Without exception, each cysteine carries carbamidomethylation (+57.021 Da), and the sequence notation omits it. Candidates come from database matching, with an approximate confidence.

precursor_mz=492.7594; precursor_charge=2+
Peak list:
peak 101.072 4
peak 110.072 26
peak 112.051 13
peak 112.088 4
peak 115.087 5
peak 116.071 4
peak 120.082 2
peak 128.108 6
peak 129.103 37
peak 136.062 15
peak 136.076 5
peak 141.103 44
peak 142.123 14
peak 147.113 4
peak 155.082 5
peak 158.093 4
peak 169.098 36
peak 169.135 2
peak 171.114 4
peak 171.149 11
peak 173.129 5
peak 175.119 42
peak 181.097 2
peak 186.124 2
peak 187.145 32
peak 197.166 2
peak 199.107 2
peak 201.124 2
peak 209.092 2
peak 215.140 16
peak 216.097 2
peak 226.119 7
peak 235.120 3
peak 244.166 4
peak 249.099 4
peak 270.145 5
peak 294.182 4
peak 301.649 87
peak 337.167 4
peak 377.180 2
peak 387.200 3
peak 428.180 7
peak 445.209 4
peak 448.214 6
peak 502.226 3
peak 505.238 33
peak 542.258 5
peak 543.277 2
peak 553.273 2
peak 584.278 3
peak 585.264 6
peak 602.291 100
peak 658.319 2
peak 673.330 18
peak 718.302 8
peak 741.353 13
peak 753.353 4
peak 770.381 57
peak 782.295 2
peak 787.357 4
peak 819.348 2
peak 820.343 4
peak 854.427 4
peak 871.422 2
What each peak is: y1 +R (175.12); y3 +SD (377.18); y4 +A (448.21); y5 +G (505.24); y6 +P (602.29); y6++ (301.65); y7 +A (673.33); y7++ (337.17); y8 +P (770.38); y9 +T (871.42); b2 +IT (215.14); y1-NH3 (158.09); y6-H2O (584.28); y6-NH3 (585.26); y8-NH3 (753.35); b3-H2O (294.18); a2 (187.15); int(PA-CO) (141.10); int(PG) (155.08); int(PA) (169.10); int(TP-CO) (171.11); int(TP-H2O) (181.10); int(TP) (199.11); int(GAS) (216.10); int(APG) (226.12); int(TPA) (270.15); int(PGASD) (428.18); imm. R-NH3 (112.09)
Likeliest peptide: ITPAPGASDR
Confidence: 99%
Other candidates: none in contention
Intensity explained: 70%
Backbone bonds with an ion: 8 of 9
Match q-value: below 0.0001
Measured neutral mass: 983.504 Da
Residues the ladder does not order: S8-D9

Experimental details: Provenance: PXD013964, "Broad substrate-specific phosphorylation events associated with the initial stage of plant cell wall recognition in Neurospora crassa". Sample source (organism): Neurospora crassa. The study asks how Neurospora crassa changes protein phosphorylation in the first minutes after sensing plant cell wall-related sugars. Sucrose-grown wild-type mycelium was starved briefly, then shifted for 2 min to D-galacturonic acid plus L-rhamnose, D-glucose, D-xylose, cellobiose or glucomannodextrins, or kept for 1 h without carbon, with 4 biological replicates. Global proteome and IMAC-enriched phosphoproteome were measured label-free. Peptides were generated by digestion with trypsin. Data were collected on Q Exactive.